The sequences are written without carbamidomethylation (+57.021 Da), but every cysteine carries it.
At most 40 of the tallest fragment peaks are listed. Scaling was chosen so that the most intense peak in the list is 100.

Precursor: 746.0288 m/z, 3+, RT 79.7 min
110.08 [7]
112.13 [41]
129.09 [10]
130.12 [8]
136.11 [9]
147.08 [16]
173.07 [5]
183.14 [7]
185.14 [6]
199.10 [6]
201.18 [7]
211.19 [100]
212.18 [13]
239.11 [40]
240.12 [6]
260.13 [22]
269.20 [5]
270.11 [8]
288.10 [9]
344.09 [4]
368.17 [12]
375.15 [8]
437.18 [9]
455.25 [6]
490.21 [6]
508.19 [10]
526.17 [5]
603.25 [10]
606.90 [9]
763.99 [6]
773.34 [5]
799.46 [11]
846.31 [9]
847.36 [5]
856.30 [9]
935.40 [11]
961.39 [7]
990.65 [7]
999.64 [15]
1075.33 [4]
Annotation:
147.08: y1+
260.13: y2+
375.15: y3+
490.21: y4+
603.25: y5+
846.31: y8+
961.39: y9+
1075.33: y10+
606.90: y11++
763.99: y14++
799.46: y15++
856.30: y16++
935.40: y18++
999.64: y19++
239.11: b2+
368.17: b3+
455.25: b4+
526.17: b5+
129.09: y1-H2O+
437.18: b4-H2O+
508.19: b5-H2O+
211.19: a2+
110.08: H immonium
847.36: y8+ 13C
Ranked matches:
1. (+26.02)-VLESAIANAEHNDGADIDDLK (confidence 85%)
2. something else (confidence 15%)
PTMs: an acetaldehyde adduct on the N-terminus
Theoretical neutral mass: 2235.0655 Da
Mass error: -0.4 ppm
Explained intensity: 70%
Cleavages seen: 15 of 20
Order taken from the database: V1-L2, N8-E10, G14-D16

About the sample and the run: The sample was prepared from Salmonella phage SPN3US. Sample details: material: cells; medium: M9CA medium with glucose. The protease here was trypsin. Acquisition instrument: Orbitrap Fusion Lumos. The fragment scans are low resolution (about ±0.5 m/z).